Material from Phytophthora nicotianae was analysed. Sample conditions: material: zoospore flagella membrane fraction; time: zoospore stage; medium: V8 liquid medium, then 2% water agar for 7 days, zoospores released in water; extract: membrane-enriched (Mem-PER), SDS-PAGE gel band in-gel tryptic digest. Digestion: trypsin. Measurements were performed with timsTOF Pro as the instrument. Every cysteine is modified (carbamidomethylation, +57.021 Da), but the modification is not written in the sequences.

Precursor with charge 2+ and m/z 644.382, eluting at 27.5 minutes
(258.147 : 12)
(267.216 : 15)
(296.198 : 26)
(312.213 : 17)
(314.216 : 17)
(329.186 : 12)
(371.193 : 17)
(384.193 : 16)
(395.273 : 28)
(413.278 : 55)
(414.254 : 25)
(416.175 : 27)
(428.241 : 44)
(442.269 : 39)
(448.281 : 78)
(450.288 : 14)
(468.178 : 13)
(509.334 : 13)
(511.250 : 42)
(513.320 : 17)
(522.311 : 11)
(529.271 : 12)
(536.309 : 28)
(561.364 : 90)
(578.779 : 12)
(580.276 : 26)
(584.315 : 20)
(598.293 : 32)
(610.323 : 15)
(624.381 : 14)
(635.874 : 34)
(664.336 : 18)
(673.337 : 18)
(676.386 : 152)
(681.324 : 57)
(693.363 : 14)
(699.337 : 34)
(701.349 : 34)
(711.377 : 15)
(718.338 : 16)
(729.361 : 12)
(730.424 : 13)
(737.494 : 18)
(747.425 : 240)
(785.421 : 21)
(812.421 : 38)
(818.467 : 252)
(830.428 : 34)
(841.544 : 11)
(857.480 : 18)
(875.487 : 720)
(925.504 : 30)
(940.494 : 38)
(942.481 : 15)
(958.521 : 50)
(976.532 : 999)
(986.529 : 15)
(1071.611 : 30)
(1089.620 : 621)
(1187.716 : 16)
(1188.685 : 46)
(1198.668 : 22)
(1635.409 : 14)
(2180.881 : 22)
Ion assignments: 448.28: y4, 561.36: y5, 676.39: y6, 747.43: y7, 818.47: y8, 875.49: y9, 976.53: y10, 1089.62: y11, 1188.69: y12, 413.28: b4, 857.48: y9-18, 958.52: y10-18, 1071.61: y11-18, 536.31: y11-18^2, 395.27: b4-18, 635.87: parent-17^2, 371.19: int. AADL
ID: VVITGAADLSTIK, probability 99%
Formula: C57H102N14O19
Monoisotopic mass: 1286.7446 Da
Explained intensity: 77%
Precursor neutral mass: 1286.749 Da
Order not fixed by the main ion series: S10-K13